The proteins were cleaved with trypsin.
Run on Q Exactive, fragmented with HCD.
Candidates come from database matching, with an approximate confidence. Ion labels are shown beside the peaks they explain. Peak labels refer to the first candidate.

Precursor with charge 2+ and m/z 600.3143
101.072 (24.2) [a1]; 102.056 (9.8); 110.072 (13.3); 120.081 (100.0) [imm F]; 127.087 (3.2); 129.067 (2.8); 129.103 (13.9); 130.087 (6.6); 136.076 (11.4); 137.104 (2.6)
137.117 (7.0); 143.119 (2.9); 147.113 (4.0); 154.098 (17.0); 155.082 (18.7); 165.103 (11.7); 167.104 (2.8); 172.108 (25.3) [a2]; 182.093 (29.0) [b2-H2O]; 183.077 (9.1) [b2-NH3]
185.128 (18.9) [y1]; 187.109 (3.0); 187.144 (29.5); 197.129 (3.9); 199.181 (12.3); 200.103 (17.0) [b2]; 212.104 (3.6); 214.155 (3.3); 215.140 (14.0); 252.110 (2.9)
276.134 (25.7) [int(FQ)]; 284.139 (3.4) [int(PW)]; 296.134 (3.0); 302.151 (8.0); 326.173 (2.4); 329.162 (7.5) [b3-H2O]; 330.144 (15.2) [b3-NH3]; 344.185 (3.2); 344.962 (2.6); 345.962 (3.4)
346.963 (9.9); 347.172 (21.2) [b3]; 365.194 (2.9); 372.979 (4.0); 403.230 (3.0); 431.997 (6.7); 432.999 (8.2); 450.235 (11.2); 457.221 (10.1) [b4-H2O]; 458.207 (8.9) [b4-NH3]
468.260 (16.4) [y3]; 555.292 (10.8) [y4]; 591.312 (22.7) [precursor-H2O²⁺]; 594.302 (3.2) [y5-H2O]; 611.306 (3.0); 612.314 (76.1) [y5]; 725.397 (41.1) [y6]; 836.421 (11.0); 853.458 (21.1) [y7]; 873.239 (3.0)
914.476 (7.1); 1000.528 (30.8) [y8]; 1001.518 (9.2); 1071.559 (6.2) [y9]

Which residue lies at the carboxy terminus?
Arginine, written R.

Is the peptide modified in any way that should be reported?
Yes, specifically a heavy SILAC label on R10.

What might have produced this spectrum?
QAFQIGSPWR(+10)
Confidence in the match: almost certain